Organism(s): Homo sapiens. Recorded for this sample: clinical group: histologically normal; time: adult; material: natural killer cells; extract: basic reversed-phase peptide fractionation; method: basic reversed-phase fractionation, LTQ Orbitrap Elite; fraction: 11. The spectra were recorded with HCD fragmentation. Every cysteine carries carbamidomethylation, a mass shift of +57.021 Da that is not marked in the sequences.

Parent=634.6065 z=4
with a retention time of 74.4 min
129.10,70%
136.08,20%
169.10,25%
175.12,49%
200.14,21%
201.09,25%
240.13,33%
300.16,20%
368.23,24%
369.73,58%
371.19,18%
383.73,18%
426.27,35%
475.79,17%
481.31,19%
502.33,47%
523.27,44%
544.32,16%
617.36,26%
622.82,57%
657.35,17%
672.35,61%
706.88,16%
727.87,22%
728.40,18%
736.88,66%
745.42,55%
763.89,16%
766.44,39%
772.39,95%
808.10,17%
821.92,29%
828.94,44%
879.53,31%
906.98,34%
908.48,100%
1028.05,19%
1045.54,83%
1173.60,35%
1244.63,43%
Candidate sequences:
1. IPAAKLEGVLAEVAQHYQDTLIR | confident, 99%
Modifications: none
Chemical formula: C114H187N31O34
Mass error: +4.4 ppm
Cleavages seen: 16 of 22
Precursor neutral mass: 2534.397 Da
Annotation: 136.08 imm Y, 169.10 int PA, 175.12 y1, 200.14 int AK, 201.09 int AE, 240.13 int PAA, 300.16 int LEG, 368.23 int PAAK, 371.19 int AEVA, 481.31 b5, 502.33 y4, 523.27 y8++, 617.36 y5, 622.82 y10++, 672.35 y11++, 727.87 y12-H2O++, 728.40 y19+++, 736.88 y12++, 745.42 y6, 772.39 y13++, 808.10 y22+++, 828.94 y14++, 879.53 b9, 906.98 y16++, 908.48 y7, 1028.05 y18++, 1045.54 y8, 1173.60 y9, 1244.63 y10